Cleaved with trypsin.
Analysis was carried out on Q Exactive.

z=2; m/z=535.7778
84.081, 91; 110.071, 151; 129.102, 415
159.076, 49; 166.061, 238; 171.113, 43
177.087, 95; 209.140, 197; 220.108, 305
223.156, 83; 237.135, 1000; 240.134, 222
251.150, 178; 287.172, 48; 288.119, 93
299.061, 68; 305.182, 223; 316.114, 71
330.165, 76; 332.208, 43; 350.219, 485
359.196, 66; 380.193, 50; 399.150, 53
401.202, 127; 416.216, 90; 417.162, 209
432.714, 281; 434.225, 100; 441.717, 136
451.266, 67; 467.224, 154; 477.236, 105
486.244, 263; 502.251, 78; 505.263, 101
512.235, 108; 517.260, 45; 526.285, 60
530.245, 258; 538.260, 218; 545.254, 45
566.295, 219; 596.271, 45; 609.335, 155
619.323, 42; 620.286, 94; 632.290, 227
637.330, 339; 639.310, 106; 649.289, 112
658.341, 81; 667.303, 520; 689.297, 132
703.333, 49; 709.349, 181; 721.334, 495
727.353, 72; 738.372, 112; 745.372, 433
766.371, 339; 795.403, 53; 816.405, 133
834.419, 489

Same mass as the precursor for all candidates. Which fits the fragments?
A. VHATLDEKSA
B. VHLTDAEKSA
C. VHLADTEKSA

Selected: B, VHLTDAEKSA. Matched b and y fragment ions: 8 for A, 14 for B and 10 for C.

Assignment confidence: 0.99
Fragment annotation:
84.081 → imm(K-NH3)
110.071 → imm(H)
159.076 → y2-H2O
177.087 → y2
209.140 → a2
223.156 → int(HL-CO)
237.135 → b2
251.150 → int(HL)
287.172 → y3-H2O
288.119 → int(TDA)
305.182 → y3
316.114 → int(DAE)
330.165 → int(LTD)
332.208 → b3-H2O
350.219 → b3
401.202 → int(LTDA)
416.216 → y4-H2O
417.162 → int(TDAE)
434.225 → y4
451.266 → b4
467.224 → int(HLTD)
477.236 → y9-H2O++
486.244 → y9++
505.263 → y5
566.295 → b5
609.335 → a6
619.323 → b6-H2O
620.286 → y6
637.330 → b6
703.333 → y7-H2O
721.334 → y7
766.371 → b7
816.405 → y8-H2O
834.419 → y8